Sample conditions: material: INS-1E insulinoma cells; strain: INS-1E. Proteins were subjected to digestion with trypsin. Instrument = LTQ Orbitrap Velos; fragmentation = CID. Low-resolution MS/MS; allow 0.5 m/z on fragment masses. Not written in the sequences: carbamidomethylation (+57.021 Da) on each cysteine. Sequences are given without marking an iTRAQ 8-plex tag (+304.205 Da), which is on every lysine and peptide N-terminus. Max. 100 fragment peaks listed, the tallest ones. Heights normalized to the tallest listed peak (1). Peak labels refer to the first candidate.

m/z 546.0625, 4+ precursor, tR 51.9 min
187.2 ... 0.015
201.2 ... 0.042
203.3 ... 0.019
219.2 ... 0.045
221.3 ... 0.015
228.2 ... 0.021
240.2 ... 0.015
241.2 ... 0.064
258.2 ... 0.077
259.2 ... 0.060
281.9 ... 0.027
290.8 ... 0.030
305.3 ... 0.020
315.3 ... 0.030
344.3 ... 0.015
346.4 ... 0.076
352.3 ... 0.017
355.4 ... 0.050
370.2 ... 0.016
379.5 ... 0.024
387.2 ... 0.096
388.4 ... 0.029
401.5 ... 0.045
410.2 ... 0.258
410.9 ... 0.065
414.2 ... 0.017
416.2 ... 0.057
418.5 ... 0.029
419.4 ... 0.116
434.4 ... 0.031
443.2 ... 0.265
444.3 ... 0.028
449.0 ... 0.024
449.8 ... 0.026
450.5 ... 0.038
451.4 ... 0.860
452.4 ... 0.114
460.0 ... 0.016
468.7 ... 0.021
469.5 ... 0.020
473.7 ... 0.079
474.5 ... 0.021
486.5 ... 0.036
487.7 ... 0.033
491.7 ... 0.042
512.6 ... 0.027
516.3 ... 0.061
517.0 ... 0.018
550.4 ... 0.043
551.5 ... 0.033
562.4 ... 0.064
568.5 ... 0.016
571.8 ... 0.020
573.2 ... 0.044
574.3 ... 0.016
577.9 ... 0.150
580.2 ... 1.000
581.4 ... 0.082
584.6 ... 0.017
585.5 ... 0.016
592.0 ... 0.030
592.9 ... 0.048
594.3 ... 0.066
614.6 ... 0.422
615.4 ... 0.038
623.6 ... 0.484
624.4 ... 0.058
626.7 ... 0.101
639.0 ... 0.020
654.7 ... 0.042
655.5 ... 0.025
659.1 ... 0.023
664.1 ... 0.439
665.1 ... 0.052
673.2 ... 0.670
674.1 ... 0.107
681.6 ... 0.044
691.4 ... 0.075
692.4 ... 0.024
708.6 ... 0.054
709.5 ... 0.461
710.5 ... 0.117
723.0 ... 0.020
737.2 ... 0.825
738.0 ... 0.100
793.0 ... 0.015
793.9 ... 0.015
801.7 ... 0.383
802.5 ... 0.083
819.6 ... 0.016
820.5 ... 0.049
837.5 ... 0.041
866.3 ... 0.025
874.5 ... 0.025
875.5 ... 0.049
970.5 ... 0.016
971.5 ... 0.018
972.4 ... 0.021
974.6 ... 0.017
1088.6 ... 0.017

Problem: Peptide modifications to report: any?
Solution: The answer is no.

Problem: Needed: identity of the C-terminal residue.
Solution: The residue is lysine (K).

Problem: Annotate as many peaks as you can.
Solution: b4^2+ at 410.2, y4^2+ at 419.4, y1 at 451.4, y1 13C at 452.4, y6^2+ at 512.6, b7^2+ or y2 at 580.2, b8-H2O^2+ at 614.6, b8^2+ at 623.6, b9-H2O^2+ at 664.1, b9^2+ at 673.2, y3-H2O at 691.4, y3 at 709.5, y3 13C at 710.5, b10^2+ at 737.2, b11^2+ at 801.7, y4 at 837.5, y12^2+ at 874.5

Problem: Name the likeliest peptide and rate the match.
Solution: ELRDQIVSVQEEK (high)

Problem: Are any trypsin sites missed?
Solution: The chain stayed uncut after R3, which makes 1.